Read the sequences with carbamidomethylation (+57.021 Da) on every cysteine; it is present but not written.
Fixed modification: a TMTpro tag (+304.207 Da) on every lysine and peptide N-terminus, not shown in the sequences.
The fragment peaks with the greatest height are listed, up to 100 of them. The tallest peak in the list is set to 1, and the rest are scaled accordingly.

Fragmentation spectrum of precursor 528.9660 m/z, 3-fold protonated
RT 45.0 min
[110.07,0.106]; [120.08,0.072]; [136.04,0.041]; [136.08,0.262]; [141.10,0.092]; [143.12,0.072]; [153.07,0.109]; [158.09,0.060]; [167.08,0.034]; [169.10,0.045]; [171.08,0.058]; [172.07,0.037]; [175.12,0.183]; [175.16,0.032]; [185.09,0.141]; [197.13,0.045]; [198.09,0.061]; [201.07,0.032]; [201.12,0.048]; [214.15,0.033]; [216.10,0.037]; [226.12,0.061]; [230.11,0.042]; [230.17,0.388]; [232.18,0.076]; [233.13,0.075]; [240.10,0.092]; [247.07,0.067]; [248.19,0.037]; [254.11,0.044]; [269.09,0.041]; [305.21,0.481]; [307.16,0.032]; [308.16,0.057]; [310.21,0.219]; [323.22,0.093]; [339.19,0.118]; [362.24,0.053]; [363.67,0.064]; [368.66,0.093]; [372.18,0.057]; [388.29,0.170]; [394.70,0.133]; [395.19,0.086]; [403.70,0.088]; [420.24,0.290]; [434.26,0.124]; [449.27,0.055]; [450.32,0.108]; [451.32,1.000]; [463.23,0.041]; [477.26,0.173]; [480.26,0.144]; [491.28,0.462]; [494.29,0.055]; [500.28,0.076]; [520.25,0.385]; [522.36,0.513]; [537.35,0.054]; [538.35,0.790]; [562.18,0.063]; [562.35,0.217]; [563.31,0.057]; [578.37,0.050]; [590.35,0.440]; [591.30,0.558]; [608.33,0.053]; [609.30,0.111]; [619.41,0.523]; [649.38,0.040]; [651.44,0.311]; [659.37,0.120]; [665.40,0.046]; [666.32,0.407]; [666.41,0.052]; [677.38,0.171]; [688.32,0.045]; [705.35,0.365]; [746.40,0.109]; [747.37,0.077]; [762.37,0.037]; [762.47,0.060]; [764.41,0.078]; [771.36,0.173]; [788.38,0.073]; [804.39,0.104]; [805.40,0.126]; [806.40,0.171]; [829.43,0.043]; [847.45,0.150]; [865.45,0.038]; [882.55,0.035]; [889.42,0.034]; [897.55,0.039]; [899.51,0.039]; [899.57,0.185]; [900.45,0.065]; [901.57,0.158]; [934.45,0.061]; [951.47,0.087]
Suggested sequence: DGNNTQLSK, probability 0.99
Calculated monoisotopic mass: 1583.8764 Da
Taxon: Mus musculus
Precursor neutral mass: 1583.876 Da
Labelled peaks: 451.32 y1, 538.35 y2, 651.44 y3, 420.24 b1, 477.26 b2, 591.30 b3, 705.35 b4, 806.40 b5, 934.45 b6, 762.47 y4-NH3, 688.32 b4-NH3, 788.38 b5-H2O, 449.27 a2, 563.31 a3, 305.21 intact tag

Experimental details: The sample under study is from Mus musculus. The study asks whether the phosphatases Phlpp1 and Phlpp2 regulate endochondral ossification and how their loss changes chondrocyte signaling. Chondrocytes from wild type, Phlpp1-/-, Phlpp2-/- and Phlpp1/2 double knockout mice were profiled by TMTpro-multiplexed total and phospho-proteomics, alongside transcriptomics. Experimental condition: material: chondrocytes; extract: total protein (unenriched); fraction: 12. Peptides were generated by digestion with trypsin. Acquired on Orbitrap Fusion Lumos.